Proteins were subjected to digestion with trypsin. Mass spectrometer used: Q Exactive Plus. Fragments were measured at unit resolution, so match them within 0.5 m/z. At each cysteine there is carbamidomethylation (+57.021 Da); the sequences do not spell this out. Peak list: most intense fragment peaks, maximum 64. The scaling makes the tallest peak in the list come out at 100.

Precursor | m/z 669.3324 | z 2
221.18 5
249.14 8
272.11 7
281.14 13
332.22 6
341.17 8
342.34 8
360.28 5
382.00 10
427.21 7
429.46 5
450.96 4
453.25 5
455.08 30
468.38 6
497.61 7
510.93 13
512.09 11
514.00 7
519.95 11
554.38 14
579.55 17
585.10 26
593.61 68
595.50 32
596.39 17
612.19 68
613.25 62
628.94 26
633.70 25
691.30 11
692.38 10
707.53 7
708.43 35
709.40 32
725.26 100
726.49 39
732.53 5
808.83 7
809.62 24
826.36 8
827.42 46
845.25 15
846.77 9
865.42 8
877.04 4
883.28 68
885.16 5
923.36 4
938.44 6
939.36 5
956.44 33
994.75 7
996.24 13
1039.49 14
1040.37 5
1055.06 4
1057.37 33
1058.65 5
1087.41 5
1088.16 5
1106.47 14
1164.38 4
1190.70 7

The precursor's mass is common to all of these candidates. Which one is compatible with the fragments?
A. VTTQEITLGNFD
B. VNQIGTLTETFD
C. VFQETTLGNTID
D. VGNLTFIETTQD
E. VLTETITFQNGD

It is B, VNQIGTLTETFD. The b and y ion matches total 2 for A, 15 for B, 0 for C, 1 for D and 0 for E.

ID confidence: 0.99
Marked peaks:
281.14  y(2)
342.34  b(3)
382.00  y(3)
427.21  a(4)
455.08  b(4)
510.93  y(4)
612.19  y(5)
708.43  b(7)-18
725.26  y(6)
826.36  y(7)
827.42  b(8)
865.42  y(8)-18
883.28  y(8)
938.44  b(9)-18
956.44  b(9)
996.24  y(9)
1039.49  b(10)-18
1057.37  b(10)
1106.47  y(10)-18